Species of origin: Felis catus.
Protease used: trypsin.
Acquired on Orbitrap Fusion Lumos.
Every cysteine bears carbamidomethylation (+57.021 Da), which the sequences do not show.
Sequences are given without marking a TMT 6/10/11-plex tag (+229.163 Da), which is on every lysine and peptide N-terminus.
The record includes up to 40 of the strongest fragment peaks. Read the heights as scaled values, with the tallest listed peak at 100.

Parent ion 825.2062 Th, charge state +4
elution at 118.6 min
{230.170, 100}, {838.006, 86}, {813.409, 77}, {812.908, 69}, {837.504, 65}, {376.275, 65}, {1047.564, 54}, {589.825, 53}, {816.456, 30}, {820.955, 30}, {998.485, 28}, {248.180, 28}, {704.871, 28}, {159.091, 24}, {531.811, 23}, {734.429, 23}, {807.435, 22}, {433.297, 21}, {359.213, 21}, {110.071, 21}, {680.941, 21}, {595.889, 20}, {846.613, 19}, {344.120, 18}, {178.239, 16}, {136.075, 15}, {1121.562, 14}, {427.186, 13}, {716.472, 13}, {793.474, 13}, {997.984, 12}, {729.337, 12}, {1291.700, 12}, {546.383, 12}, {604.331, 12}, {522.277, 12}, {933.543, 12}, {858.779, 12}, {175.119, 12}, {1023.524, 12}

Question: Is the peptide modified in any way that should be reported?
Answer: None.

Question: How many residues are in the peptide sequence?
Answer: The peptide is 21 residues long.

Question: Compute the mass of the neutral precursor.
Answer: Using (m/z − 1.00728) × 4, the mass is 3296.796 Da.

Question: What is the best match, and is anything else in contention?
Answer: EKPSYDTETDPSEGLMNVLKK
ID confidence: 0.99

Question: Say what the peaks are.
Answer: 230.170 whole tag | 838.006 y(11)^2 isotope | 813.409 b(10)^2 isotope | 812.908 b(10)^2 | 837.504 y(11)^2 | 376.275 y(1) | 589.825 b(6)^2 | 820.955 prec-NH3^4 | 998.485 b(14)^2 isotope | 704.871 b(8)^2 | 359.213 b(1) | 680.941 y(8)^2 | 595.889 y(6)^2 | 846.613 y(3) | 136.075 imm Y | 716.472 b(2) | 997.984 b(14)^2